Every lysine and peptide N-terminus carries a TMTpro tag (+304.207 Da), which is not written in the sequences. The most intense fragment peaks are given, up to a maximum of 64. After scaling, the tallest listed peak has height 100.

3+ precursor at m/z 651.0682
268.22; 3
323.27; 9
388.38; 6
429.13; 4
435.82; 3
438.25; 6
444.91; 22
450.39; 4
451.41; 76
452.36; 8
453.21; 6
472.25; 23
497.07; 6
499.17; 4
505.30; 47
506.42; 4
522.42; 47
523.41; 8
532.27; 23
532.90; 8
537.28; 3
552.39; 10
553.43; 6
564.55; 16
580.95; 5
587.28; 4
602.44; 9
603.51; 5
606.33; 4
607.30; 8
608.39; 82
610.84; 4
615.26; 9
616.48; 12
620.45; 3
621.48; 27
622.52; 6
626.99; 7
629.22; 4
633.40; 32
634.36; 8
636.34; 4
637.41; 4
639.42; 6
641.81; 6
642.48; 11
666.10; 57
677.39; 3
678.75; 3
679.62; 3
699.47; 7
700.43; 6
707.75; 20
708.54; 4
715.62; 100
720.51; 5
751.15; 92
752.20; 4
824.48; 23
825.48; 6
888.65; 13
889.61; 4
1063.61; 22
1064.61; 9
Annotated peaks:
ion	m/z
y6++	444.91
y1	451.41
y1 M+1	452.36
y2	522.42
b8++	532.27
y9++	564.55
b9++	580.95
b10++	616.48
y3	621.48
y3 M+1	622.52
b11++	666.10
b12++	715.62
y4	720.51
b13++	751.15
b5	824.48
b5 M+1	825.48
y6	888.65
y6 M+1	889.61
b8	1063.61
b8 M+1	1064.61
Best hit: YVSGIPAAPAVVAK
Probability correct: 99%
Modified residues: only the fixed ones
Monoisotopic mass: 1950.1799 Da
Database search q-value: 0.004
Protein's organism: Drosophila melanogaster

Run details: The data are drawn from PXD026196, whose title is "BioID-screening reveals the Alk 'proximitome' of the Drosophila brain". The origin of the sample is Drosophila melanogaster. The sample: material: larval brain; extract: streptavidin pull-down of biotinylated proteins. Enzyme used for proteolysis: trypsin. Precursors were fragmented using CID; instrument: Orbitrap Fusion Lumos. Fragment m/z values are accurate only to about 0.5.